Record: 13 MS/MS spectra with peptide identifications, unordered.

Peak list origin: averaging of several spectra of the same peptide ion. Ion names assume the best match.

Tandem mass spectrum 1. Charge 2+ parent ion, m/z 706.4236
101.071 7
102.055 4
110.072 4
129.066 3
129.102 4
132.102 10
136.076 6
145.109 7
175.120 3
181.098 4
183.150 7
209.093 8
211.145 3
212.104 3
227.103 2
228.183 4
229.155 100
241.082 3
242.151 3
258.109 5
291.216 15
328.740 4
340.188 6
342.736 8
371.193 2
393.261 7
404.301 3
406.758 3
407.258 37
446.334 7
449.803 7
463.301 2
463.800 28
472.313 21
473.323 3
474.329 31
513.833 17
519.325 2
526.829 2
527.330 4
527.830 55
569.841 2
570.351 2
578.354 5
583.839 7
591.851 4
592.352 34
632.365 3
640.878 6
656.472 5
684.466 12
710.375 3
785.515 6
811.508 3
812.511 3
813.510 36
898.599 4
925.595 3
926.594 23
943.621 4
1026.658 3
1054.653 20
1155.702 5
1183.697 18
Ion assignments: [(132.102, "y1+"), (229.155, "y2+"), (474.329, "b2+"), (684.466, "b4+"), (813.510, "b5+"), (407.258, "b5++"), (926.594, "b6+"), (463.800, "b6++"), (1054.653, "b7+"), (527.830, "b7++"), (1183.697, "b8+"), (592.352, "b8++"), (640.878, "b9++"), (211.145, "y2-H2O+"), (340.188, "y3-H2O+"), (710.375, "y6-H2O+"), (583.839, "b8-NH3++"), (632.365, "b9-NH3++"), (446.334, "a2+"), (656.472, "a4+"), (785.515, "a5+"), (898.599, "a6+"), (1026.658, "a7+"), (1155.702, "a8+"), (209.093, "internal-EP-H2O"), (227.103, "internal-EP"), (242.151, "internal-LQ"), (258.109, "internal-QE"), (371.193, "internal-ELQ"), (101.071, "immonium Q"), (102.055, "immonium E"), (145.109, "whole tag")]
Sequence: (+144.10)-GK(+144.10)PLELQEPI
Confidence: 99%
Bonds covered: 7 of 9

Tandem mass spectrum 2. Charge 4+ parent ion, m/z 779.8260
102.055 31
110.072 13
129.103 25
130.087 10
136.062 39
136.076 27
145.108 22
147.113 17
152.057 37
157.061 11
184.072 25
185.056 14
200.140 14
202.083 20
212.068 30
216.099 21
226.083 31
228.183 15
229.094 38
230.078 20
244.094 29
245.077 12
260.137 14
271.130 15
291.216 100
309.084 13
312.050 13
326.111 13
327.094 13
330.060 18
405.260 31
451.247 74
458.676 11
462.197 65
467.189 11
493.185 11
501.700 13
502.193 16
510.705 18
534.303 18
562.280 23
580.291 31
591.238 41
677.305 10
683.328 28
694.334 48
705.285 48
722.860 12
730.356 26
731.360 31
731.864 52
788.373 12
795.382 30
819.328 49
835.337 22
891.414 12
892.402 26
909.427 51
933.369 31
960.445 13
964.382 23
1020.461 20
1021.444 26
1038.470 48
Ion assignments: [(291.216, "y1+"), (451.247, "y2+"), (580.291, "y3+"), (694.334, "y4+"), (795.382, "y5+"), (909.427, "y6+"), (1038.470, "y7+"), (260.137, "b1+"), (462.197, "b3+"), (591.238, "b4+"), (705.285, "b5+"), (819.328, "b6+"), (933.369, "b7+"), (562.280, "y3-H2O+"), (677.305, "y4-NH3+"), (891.414, "y6-H2O+"), (892.402, "y6-NH3+"), (1020.461, "y7-H2O+"), (1021.444, "y7-NH3+"), (184.072, "internal-NS-H2O"), (202.083, "internal-NS"), (216.099, "internal-NT"), (226.083, "internal-EN-H2O"), (229.094, "internal-NN"), (244.094, "internal-EN"), (245.077, "internal-DE"), (102.055, "immonium E"), (145.108, "whole tag")]
Sequence: (+144.10)-DSDENNNSSSNNNGEENIENTNEC(+57.02)K(+144.10)
Confidence: 99%
Bonds covered: 13 of 24

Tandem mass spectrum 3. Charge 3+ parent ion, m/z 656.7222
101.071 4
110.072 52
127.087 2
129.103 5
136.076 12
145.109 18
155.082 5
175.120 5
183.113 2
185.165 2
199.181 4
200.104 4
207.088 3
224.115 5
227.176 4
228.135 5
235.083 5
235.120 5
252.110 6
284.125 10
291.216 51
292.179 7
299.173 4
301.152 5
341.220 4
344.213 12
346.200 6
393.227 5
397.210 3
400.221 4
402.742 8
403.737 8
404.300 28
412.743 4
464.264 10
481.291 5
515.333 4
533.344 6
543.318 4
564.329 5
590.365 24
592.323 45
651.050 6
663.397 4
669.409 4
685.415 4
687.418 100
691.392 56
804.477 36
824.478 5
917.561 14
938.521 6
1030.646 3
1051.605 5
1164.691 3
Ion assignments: [(291.216, "y1+"), (404.300, "y2+"), (533.344, "y3+"), (590.365, "y4+"), (687.418, "y5+"), (344.213, "y5++"), (824.478, "y6+"), (412.743, "y6++"), (938.521, "y7+"), (1051.605, "y8+"), (1164.691, "y9+"), (292.179, "b1+"), (393.227, "b2+"), (464.264, "b3+"), (592.323, "b4+"), (691.392, "b5+"), (804.477, "b6+"), (917.561, "b7+"), (1030.646, "b8+"), (515.333, "y3-H2O+"), (669.409, "y5-H2O+"), (403.737, "y6-H2O++"), (564.329, "a4+"), (663.397, "a5+"), (651.050, "precursor-NH3+++"), (127.087, "internal-PG-CO"), (155.082, "internal-PG"), (199.181, "internal-II-CO"), (200.104, "internal-AQ"), (224.115, "internal-NH-CO"), (227.176, "internal-II"), (228.135, "internal-QV"), (235.120, "internal-HP"), (252.110, "internal-NH"), (284.125, "internal-PGE"), (299.173, "internal-AQV"), (301.152, "internal-TAQ"), (341.220, "internal-QVI"), (397.210, "internal-PGEI"), (400.221, "internal-TAQV"), (101.071, "immonium Q"), (110.072, "immonium H"), (145.109, "whole tag")]
Sequence: (+144.10)-FTAQVIILNHPGEIK(+144.10)
Confidence: 99%
Bonds covered: 14 of 14

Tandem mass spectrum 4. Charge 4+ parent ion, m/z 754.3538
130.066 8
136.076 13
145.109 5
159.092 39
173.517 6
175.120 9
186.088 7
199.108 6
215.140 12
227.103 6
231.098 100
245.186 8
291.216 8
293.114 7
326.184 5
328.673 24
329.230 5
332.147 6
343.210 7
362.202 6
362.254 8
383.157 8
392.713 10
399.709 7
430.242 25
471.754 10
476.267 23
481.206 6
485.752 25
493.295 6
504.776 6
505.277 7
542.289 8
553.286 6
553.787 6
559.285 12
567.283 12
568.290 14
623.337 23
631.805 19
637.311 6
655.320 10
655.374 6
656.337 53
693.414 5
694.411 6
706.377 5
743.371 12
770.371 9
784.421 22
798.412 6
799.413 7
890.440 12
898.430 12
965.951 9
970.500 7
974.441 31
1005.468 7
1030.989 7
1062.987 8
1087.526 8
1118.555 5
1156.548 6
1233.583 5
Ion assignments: [(175.120, "y1+"), (343.210, "y3+"), (430.242, "y4+"), (559.285, "y5+"), (656.337, "y6+"), (328.673, "y6++"), (743.371, "y7+"), (890.440, "y8+"), (1005.468, "y9+"), (1118.555, "y10+"), (1233.583, "y11+"), (965.951, "y17++"), (329.230, "b2+"), (476.267, "b3+"), (623.337, "b4+"), (770.371, "b5+"), (898.430, "b6+"), (1062.987, "b16++"), (326.184, "y3-NH3+"), (706.377, "b5-CH4SO+"), (481.206, "internal-IDHD"), (159.092, "immonium W"), (145.109, "whole tag")]
Sequence: (+144.10)-ALM(+15.99)FM(+15.99)QWGQFIDHDLDFSPESPAR
Confidence: 98%
Bonds covered: 16 of 23

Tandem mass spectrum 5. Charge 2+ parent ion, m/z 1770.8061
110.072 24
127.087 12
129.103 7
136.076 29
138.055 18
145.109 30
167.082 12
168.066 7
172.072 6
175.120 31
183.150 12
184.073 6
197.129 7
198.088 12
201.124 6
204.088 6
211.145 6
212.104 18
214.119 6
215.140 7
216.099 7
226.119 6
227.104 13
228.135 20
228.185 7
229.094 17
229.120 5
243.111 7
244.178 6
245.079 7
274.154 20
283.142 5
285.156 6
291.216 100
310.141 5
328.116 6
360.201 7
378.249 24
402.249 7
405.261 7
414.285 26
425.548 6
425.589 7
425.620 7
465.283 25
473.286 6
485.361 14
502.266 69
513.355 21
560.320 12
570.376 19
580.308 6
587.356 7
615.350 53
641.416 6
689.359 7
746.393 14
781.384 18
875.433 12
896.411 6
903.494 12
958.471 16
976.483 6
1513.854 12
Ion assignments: [(291.216, "y1+"), (378.249, "y2+"), (465.283, "y3+"), (580.308, "y4+"), (781.384, "y6+"), (896.411, "y7+"), (274.154, "b1+"), (502.266, "b3+"), (615.350, "b4+"), (746.393, "b5+"), (875.433, "b6+"), (976.483, "b7+"), (958.471, "b7-H2O+"), (587.356, "a4+"), (197.129, "internal-TI-H2O"), (201.124, "internal-LS"), (215.140, "internal-TI"), (228.135, "internal-NL"), (229.094, "internal-NN"), (229.120, "internal-VE"), (136.076, "immonium Y"), (145.109, "whole tag")]
Sequence: (+144.10)-EVELMETIENLSDDIGSNNFSYDSNDSSK(+144.10)
Confidence: 90%
Bonds covered: 12 of 28

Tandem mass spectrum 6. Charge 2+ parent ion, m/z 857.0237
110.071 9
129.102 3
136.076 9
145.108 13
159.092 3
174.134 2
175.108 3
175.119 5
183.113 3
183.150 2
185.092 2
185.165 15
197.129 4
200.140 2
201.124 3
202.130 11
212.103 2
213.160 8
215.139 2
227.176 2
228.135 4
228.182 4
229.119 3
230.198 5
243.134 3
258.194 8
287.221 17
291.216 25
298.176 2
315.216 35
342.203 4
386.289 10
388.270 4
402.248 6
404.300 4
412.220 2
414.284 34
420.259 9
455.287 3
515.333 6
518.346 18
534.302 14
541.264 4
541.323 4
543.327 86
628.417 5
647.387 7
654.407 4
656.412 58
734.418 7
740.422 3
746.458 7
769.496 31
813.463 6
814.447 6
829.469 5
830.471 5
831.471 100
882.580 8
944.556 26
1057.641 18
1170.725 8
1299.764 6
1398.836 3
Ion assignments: [(291.216, "y1+"), (420.259, "y2+"), (534.302, "y3+"), (647.387, "y4+"), (734.418, "y5+"), (831.471, "y6+"), (944.556, "y7+"), (1057.641, "y8+"), (1170.725, "y9+"), (1299.764, "y10+"), (1398.836, "y11+"), (202.130, "b1+"), (315.216, "b2+"), (414.284, "b3+"), (543.327, "b4+"), (656.412, "b5+"), (769.496, "b6+"), (882.580, "b7+"), (402.248, "y2-H2O+"), (813.463, "y6-H2O+"), (814.447, "y6-NH3+"), (174.134, "a1+"), (287.221, "a2+"), (386.289, "a3+"), (515.333, "a4+"), (628.417, "a5+"), (183.113, "internal-SL-H2O"), (185.092, "internal-PS"), (185.165, "internal-IV-CO"), (200.140, "internal-LN-CO"), (201.124, "internal-SL"), (213.160, "internal-IV"), (215.139, "internal-EI-CO"), (227.176, "internal-II"), (228.135, "internal-LN"), (229.119, "internal-VE"), (243.134, "internal-EI"), (298.176, "internal-IPS"), (342.203, "internal-IVE"), (412.220, "internal-PSLN"), (455.287, "internal-IVEI"), (541.264, "internal-PSLNE"), (145.108, "whole tag")]
Sequence: (+144.10)-GIVEIIIPSLNEK(+144.10)
Confidence: 99%
Bonds covered: 12 of 12; Taxon: Plasmodium falciparum

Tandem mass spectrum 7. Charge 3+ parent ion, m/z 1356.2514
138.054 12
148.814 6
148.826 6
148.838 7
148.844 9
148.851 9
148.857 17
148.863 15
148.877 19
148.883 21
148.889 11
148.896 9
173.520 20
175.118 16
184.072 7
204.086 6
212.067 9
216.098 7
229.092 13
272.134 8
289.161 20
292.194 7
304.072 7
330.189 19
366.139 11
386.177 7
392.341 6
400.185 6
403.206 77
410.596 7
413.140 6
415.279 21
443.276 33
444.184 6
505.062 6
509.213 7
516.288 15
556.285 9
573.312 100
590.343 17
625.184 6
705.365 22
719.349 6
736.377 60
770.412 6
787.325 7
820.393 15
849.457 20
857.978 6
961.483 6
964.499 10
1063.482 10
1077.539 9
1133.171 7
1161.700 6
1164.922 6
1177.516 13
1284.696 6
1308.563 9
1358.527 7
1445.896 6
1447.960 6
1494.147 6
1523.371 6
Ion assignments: [(175.118, "y1+"), (289.161, "y2+"), (403.206, "y3+"), (516.288, "y4+"), (573.312, "y5+"), (736.377, "y6+"), (849.457, "y7+"), (1077.539, "y9+"), (330.189, "b2+"), (443.276, "b3+"), (590.343, "b4+"), (705.365, "b5+"), (820.393, "b6+"), (1063.482, "b8+"), (1177.516, "b9+"), (272.134, "y2-NH3+"), (386.177, "y3-NH3+"), (556.285, "y5-NH3+"), (719.349, "y6-NH3+"), (415.279, "a3+"), (216.098, "internal-NT"), (229.092, "internal-NN"), (444.184, "internal-NTNN")]
Sequence: (+144.10)-ANIFDDNENM(+15.99)QNTNNYIDNNSNNC(+57.02)NNLYGINNR
Confidence: 90%
Bonds covered: 15 of 32

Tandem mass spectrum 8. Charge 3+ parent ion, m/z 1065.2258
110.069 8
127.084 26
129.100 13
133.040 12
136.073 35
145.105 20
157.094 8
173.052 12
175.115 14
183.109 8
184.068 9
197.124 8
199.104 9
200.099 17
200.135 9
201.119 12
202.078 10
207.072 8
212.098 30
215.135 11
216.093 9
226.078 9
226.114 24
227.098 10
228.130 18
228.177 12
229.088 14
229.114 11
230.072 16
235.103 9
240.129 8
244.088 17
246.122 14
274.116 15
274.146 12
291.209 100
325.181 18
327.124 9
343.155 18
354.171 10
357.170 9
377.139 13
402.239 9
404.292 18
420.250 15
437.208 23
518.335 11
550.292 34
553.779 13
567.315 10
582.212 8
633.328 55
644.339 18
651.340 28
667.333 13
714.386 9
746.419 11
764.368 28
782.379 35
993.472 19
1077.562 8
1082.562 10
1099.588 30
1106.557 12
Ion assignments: [(291.209, "y1+"), (404.292, "y2+"), (518.335, "y3+"), (746.419, "y5+"), (1099.588, "y8+"), (274.146, "b1+"), (437.208, "b2+"), (550.292, "b3+"), (651.340, "b4+"), (782.379, "b5+"), (993.472, "b7+"), (1106.557, "b8+"), (1082.562, "y8-NH3+"), (633.328, "b4-H2O+"), (764.368, "b5-H2O+"), (197.124, "internal-IT-H2O"), (200.135, "internal-NI-CO"), (202.078, "internal-ND-CO"), (212.098, "internal-PN"), (215.135, "internal-IT"), (226.114, "internal-PQ"), (228.130, "internal-NI"), (229.088, "internal-NN"), (230.072, "internal-ND"), (246.122, "internal-LC(+57.02)-CO"), (274.116, "internal-LC(+57.02)"), (325.181, "internal-PNI"), (343.155, "internal-IND"), (354.171, "internal-PQQ"), (377.139, "internal-NDF"), (667.333, "internal-PNIIND"), (133.040, "immonium C(cam)"), (136.073, "immonium Y"), (145.105, "whole tag")]
Sequence: (+144.10)-EYITMPNIINDFLC(+57.02)LLPQQNNNIK(+144.10)
Confidence: 99%
Bonds covered: 12 of 23

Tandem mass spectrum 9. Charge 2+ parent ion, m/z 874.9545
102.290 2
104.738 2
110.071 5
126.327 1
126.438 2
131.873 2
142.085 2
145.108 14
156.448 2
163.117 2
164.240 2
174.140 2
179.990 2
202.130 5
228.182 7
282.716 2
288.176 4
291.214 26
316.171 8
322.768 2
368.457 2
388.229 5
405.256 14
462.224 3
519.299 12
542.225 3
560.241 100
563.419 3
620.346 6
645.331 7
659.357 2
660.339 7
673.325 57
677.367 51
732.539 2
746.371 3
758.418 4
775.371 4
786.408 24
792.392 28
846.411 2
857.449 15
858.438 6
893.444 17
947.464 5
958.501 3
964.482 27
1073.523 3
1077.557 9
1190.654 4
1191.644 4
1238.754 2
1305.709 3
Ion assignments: [(291.214, "y1+"), (405.256, "y2+"), (519.299, "y3+"), (620.346, "y4+"), (677.367, "y5+"), (202.130, "b1+"), (316.171, "b2+"), (560.241, "b4+"), (673.325, "b5+"), (786.408, "b6+"), (857.449, "b7+"), (958.501, "b8+"), (388.229, "y2-NH3+"), (659.357, "y5-H2O+"), (660.339, "y5-NH3+"), (288.176, "a2+"), (645.331, "a5+"), (758.418, "a6+"), (145.108, "whole tag"), (858.438, "b7+ M+1")]
Sequence: (+144.10)-GNEDLLATNGTNNK(+144.10)
Confidence: 99%
Bonds covered: 12 of 13; Taxon: Plasmodium falciparum

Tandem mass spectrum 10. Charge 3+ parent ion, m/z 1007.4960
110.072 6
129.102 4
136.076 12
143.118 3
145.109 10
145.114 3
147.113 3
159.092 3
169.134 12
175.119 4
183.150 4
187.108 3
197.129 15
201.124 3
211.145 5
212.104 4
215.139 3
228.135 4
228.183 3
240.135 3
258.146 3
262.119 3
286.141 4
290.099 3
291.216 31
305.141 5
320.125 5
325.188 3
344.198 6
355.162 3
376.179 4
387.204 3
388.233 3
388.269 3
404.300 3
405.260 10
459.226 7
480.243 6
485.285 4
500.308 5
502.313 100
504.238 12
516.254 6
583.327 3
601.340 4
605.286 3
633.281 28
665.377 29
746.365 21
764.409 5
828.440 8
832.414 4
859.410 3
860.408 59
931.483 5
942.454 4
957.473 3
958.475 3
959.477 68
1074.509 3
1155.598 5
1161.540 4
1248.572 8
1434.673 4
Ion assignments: [(291.216, "y1+"), (405.260, "y2+"), (502.313, "y3+"), (665.377, "y4+"), (828.440, "y5+"), (480.243, "y6++"), (1074.509, "y7+"), (1161.540, "y8+"), (1248.572, "y9+"), (1434.673, "y11+"), (305.141, "b1+"), (376.179, "b2+"), (504.238, "b3+"), (633.281, "b4+"), (746.365, "b5+"), (860.408, "b6+"), (959.477, "b7+"), (1155.598, "b9+"), (388.233, "y2-NH3+"), (485.285, "y3-NH3+"), (942.454, "b7-NH3+"), (605.286, "a4+"), (832.414, "a6+"), (931.483, "a7+"), (169.134, "internal-VP-CO"), (187.108, "internal-SV"), (197.129, "internal-VP"), (201.124, "internal-IS"), (212.104, "internal-PN"), (228.135, "internal-LN"), (240.135, "internal-GIS-H2O"), (258.146, "internal-GIS"), (262.119, "internal-FN"), (290.099, "internal-SSD"), (344.198, "internal-PVF"), (136.076, "immonium Y"), (145.109, "whole tag")]
Sequence: (+144.10)-C(+57.02)AQELNVPVFNGISVSSDMYYPNK(+144.10)
Confidence: 99%
Bonds covered: 18 of 23; Taxon: Plasmodium falciparum

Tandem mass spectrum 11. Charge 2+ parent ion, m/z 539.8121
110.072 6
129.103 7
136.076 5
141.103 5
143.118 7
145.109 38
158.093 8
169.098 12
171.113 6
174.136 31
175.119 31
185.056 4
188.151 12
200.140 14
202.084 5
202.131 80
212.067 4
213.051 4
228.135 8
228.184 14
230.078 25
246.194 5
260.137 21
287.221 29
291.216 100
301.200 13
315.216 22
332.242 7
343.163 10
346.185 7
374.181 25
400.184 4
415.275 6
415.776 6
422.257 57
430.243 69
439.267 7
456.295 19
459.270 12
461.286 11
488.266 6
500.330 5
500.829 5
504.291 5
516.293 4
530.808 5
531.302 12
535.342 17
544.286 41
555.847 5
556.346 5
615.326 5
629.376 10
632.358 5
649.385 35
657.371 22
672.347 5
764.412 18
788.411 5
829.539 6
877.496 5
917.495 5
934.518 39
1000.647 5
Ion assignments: [(291.216, "y1+"), (422.257, "y2+"), (535.342, "y3+"), (649.385, "y4+"), (764.412, "y5+"), (877.496, "y6+"), (202.131, "b1+"), (315.216, "b2+"), (430.243, "b3+"), (544.286, "b4+"), (657.371, "b5+"), (788.411, "b6+"), (632.358, "y4-NH3+"), (174.136, "a1+"), (287.221, "a2+"), (516.293, "a4+"), (629.376, "a5+"), (530.808, "precursor-H2O++"), (531.302, "precursor-NH3++"), (200.140, "internal-NL-CO"), (202.084, "internal-DN-CO"), (228.135, "internal-NL"), (230.078, "internal-DN"), (343.163, "internal-IDN"), (145.109, "whole tag")]
Sequence: (+144.10)-GIDNLMK(+144.10)
Confidence: 99%
Bonds covered: 6 of 6; Taxon: Plasmodium falciparum

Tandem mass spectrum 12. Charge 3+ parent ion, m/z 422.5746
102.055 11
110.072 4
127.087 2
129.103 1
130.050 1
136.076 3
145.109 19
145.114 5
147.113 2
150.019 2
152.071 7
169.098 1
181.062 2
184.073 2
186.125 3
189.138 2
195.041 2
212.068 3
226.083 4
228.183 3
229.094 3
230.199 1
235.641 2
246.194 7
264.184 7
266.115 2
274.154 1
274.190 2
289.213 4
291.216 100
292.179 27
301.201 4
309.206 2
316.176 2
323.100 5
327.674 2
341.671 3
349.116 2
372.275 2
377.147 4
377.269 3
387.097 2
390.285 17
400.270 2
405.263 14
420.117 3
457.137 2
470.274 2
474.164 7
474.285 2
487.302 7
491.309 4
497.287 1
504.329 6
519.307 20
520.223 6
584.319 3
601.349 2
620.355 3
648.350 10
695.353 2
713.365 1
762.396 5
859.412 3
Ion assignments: [(291.216, "y1+"), (390.285, "y2+"), (504.329, "y3+"), (292.179, "b1+"), (405.263, "b2+"), (519.307, "b3+"), (648.350, "b4+"), (762.396, "b5+"), (274.190, "y1-NH3+"), (372.275, "y2-H2O+"), (487.302, "y3-NH3+"), (601.349, "y4-NH3+"), (859.412, "b6-NH3+"), (264.184, "a1+"), (377.269, "a2+"), (491.309, "a3+"), (620.355, "a4+"), (229.094, "internal-NN"), (102.055, "immonium E"), (145.109, "whole tag")]
Sequence: (+144.10)-FLNENNVK(+144.10)
Confidence: 99%
Bonds covered: 7 of 7

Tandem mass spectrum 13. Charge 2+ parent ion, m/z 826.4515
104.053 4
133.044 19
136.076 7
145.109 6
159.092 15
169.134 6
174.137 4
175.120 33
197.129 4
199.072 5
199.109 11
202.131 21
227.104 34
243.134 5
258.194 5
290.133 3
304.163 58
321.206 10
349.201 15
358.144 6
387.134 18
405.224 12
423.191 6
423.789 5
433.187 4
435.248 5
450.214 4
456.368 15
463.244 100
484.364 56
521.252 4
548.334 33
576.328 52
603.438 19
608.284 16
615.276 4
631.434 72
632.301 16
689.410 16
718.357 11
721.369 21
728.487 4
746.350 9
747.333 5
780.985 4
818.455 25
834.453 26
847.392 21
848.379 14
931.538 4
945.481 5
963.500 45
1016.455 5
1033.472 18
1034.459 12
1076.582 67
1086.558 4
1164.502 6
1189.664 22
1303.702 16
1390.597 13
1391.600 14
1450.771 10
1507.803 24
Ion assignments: [(175.120, "y1+"), (450.214, "y4+"), (521.252, "y5+"), (608.284, "y6+"), (721.369, "y7+"), (834.453, "y8+"), (963.500, "y9+"), (1076.582, "y10+"), (1189.664, "y11+"), (1303.702, "y12+"), (1450.771, "y13+"), (202.131, "b1+"), (349.201, "b2+"), (463.244, "b3+"), (576.328, "b4+"), (689.410, "b5+"), (818.455, "b6+"), (931.538, "b7+"), (433.187, "y4-NH3+"), (945.481, "y9-H2O+"), (174.137, "a1+"), (321.206, "a2+"), (435.248, "a3+"), (548.334, "a4+"), (243.134, "internal-IE"), (104.053, "immonium M"), (145.109, "whole tag")]
Sequence: (+144.10)-GFNIIELLSASGMR
Confidence: 99%
Bonds covered: 11 of 13

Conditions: The material is from Plasmodium falciparum. Fragmentation was done with HCD.